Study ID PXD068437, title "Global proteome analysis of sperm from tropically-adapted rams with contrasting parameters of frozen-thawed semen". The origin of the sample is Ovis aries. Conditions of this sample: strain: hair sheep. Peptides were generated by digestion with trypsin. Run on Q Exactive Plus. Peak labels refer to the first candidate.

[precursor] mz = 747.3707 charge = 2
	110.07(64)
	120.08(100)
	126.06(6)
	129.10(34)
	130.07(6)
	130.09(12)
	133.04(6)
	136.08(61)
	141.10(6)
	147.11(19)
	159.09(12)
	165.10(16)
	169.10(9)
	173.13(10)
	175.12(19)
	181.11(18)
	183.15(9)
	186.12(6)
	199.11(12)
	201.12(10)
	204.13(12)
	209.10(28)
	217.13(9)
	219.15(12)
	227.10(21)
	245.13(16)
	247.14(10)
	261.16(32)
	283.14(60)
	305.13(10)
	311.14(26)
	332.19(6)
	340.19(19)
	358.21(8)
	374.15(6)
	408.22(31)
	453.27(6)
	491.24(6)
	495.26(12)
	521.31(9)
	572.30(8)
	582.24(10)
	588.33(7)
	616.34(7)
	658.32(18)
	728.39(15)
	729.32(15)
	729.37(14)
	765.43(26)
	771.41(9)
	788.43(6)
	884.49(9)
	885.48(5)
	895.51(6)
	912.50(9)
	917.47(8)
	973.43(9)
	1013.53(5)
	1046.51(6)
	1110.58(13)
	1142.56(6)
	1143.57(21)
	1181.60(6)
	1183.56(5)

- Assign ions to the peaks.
  147.11 -> y1 +K | 204.13 -> y2 +G | 261.16 -> y3 +G | 408.22 -> y4 +F | 521.31 -> y5 +I | 765.43 -> y7 +PF | 912.50 -> y8 +F | 209.10 -> b2 +HA | 582.24 -> b5 +NC(+57.02)V | 729.32 -> b6 +F | 973.43 -> b8 +PF | 129.10 -> y1-H2O | 130.09 -> y1-NH3 | 186.12 -> y2-H2O | 305.13 -> b3-H2O | 181.11 -> a2 | 358.21 -> internal PFI | 374.15 -> internal NC(+57.02)V | 110.07 -> imm(H) | 120.08 -> imm(F) | 133.04 -> imm(C(cam))

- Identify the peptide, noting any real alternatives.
  HANC(+57.02)VFPFIFGGK
Confidence: almost certain

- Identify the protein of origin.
  Binder of sperm 1 (rsvp14, B7VBV2), residues 86 to 98; number of other genes with the same peptide: 1.